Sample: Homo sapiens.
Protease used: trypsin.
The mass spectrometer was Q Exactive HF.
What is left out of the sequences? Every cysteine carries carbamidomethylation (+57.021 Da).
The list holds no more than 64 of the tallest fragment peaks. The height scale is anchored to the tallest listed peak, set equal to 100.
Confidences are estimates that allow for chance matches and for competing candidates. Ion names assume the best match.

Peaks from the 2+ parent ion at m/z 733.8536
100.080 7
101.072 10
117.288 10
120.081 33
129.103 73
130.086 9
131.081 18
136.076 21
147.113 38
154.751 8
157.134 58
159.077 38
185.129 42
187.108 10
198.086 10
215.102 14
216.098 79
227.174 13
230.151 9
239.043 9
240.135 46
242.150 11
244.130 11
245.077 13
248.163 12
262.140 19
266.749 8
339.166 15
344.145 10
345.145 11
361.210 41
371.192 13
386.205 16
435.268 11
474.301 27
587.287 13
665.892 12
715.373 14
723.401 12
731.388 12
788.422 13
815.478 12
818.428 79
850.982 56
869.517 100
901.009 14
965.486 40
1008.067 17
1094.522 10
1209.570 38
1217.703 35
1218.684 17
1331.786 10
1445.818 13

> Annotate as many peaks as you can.
147.113 [y1 +K], 262.140 [y2 +D], 361.210 [y3 +V], 474.301 [y4 +I], 731.388 [y7 +GAE], 818.428 [y8 +S], 965.486 [y9 +F], 1094.522 [y10 +E], 1209.570 [y11 +D], 159.077 [b2 +GT], 129.103 [y1-H2O], 130.086 [y1-NH3], 244.130 [y2-H2O], 240.135 [b3-H2O], 131.081 [a2], 230.151 [a3], 198.086 [internal SGA-H2O], 216.098 [internal SGA], 344.145 [internal VDE], 371.192 [internal GAEI], 120.081 [imm F]

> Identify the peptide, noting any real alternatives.
GTVDEFSGAEIVDK [0.99]